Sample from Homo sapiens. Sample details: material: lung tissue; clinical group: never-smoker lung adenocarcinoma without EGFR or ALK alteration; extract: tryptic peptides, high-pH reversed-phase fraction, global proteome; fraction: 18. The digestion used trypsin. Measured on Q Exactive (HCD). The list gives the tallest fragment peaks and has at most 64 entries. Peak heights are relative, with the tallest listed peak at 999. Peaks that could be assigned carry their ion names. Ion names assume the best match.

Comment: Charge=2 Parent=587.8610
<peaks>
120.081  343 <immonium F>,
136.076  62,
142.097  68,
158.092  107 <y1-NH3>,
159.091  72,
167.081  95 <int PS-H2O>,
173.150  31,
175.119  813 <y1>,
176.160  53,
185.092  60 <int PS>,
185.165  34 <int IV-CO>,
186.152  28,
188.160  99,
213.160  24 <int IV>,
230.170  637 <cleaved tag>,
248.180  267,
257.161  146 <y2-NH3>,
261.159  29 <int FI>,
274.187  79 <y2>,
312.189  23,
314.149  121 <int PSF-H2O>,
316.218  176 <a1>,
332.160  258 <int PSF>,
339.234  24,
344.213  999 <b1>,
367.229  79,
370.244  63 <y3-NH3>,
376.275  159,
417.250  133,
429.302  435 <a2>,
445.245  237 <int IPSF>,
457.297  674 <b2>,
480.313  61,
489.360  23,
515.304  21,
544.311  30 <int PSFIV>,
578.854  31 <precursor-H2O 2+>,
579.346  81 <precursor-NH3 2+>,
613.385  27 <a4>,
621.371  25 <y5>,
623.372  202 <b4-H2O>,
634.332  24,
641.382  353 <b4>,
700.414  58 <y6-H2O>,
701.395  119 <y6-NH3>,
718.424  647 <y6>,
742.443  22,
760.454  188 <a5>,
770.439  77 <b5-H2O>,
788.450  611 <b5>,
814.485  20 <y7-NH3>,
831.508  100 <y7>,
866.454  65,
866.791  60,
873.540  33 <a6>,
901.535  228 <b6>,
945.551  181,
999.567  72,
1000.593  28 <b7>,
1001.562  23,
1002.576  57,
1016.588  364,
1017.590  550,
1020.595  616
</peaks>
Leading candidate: (+229.16)-NIPSFIVR
Confidence: near certain
Mods: a TMT 6/10/11-plex tag on the N-terminus
Elemental formula: C52[13C]4H92N13[15N]O13
Calculated monoisotopic mass: 1173.7073 Da
Error: +0.1 ppm
Matched intensity: 72%
Cleavages seen: 7 of 7
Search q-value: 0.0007
Specificity: one end was not made by the enzyme
Stretches of unproven order: none